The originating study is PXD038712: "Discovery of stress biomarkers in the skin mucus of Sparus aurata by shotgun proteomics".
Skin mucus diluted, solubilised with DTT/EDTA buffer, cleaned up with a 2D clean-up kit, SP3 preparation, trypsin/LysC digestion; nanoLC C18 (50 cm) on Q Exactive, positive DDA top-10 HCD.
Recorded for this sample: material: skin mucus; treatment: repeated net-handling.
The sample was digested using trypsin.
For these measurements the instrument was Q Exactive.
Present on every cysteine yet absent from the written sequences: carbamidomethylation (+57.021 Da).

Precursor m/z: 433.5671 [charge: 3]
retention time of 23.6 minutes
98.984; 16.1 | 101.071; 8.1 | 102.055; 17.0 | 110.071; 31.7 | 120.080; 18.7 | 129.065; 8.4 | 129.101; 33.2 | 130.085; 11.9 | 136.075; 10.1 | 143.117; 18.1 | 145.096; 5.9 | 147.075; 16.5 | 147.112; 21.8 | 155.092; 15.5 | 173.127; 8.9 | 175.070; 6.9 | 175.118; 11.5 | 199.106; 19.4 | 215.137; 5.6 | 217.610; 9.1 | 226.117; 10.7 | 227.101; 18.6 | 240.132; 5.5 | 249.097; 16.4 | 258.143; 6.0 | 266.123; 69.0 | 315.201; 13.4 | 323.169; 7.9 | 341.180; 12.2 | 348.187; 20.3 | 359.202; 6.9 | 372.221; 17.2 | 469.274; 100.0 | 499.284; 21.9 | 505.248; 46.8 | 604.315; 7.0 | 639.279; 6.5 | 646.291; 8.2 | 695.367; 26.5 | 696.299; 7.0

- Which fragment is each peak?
  147.112 → y1
372.221 → y3
469.274 → y4
695.367 → y6
348.187 → y6^2
266.123 → b2
217.610 → b4^2
505.248 → b5
604.315 → b6
129.101 → y1-18
130.085 → y1-17
258.143 → y2-17
249.097 → b2-17
199.106 → int(PE-28)
226.117 → int(QP)
227.101 → int(PE)
240.132 → int(PAA)
323.169 → int(PPQ)
101.071 → imm. Q
102.055 → imm. E
110.071 → imm. H

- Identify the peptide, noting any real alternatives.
  1. HQPAAVPEPPQK (prob. 99%)

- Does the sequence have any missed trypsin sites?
  There are none.

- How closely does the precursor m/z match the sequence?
  Compared with the calculated m/z (433.5666), the error amounts to +1.2 ppm.

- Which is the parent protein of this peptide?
  Death-associated protein (DAP, A0A671VVP4), residues 30 to 41.